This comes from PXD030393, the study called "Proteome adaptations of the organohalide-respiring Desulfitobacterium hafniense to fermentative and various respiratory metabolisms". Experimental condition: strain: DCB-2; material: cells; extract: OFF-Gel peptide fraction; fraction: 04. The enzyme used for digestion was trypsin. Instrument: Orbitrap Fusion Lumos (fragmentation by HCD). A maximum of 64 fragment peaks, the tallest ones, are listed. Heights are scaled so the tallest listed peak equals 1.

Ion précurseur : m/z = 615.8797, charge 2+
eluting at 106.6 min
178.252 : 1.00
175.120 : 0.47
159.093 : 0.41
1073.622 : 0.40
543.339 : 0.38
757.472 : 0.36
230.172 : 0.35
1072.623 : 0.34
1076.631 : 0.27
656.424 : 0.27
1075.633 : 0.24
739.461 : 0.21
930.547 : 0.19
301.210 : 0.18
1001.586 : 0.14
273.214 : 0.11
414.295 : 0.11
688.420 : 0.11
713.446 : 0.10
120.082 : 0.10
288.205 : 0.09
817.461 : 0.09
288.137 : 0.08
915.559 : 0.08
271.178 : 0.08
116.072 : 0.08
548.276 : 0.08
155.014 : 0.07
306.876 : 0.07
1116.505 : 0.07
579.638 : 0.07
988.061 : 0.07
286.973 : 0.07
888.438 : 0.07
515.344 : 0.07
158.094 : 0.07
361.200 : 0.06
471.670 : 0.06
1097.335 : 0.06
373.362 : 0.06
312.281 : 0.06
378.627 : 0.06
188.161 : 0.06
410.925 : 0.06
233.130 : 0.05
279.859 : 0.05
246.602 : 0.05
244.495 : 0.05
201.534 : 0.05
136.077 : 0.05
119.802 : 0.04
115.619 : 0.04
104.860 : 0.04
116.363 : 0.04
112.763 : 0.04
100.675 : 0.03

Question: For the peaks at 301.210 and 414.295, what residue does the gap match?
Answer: It works out to 113.085, which fits leucine or isoleucine (L/I) (residue mass 113.084).

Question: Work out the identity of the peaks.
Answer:
175.120  y1
288.205  y2
688.420  y5
817.461  y6
930.547  y7
301.210  b1
414.295  b2
543.339  b3
656.424  b4
757.472  b5
158.094  y1-NH3
271.178  y2-NH3
739.461  b5-H2O
273.214  a1
515.344  a3
159.093  imm. W
230.172  whole tag

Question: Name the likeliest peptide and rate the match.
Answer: [TMT6plex]-ALELTWLR
Confidence in the match: high